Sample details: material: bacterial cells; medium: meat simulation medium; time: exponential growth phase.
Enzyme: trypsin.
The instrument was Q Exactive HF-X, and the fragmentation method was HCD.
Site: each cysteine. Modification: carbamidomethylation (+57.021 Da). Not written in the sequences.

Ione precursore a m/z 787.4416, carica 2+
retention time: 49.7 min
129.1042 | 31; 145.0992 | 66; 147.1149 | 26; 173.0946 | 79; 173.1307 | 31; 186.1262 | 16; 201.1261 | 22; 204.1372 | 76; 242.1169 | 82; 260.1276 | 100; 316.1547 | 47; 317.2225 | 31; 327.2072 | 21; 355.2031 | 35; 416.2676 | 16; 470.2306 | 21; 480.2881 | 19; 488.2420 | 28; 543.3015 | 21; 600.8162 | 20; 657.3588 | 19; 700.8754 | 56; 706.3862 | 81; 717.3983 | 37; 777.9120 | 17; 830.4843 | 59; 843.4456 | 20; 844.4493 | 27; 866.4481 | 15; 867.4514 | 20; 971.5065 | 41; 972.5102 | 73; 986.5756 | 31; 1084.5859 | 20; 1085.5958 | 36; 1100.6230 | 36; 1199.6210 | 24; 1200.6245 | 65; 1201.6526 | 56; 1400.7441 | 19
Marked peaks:
416.27 y3
717.40 y6
830.48 y7
986.58 y9
1100.62 y10
260.13 b3
242.12 b3-H2O
355.20 b4-H2O
Possible sequences:
* TGTLTNGVLSVDQIR, confident
PTMs: none
Elemental formula: C66H116N20O24
Monoisotopic mass: 1572.8471 Da
Explained intensity: 26%
Bonds covered: 6 of 14
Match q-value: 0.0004
Source protein: Cd(2+)-exporting ATPase (cadA, A0A7Z8CZW0)
Residues: 306-320
Measured neutral mass: 1572.869 Da
Stretches of unproven order: T1-T3, L4-T5, G7-V8, S10-D12, Q13-R15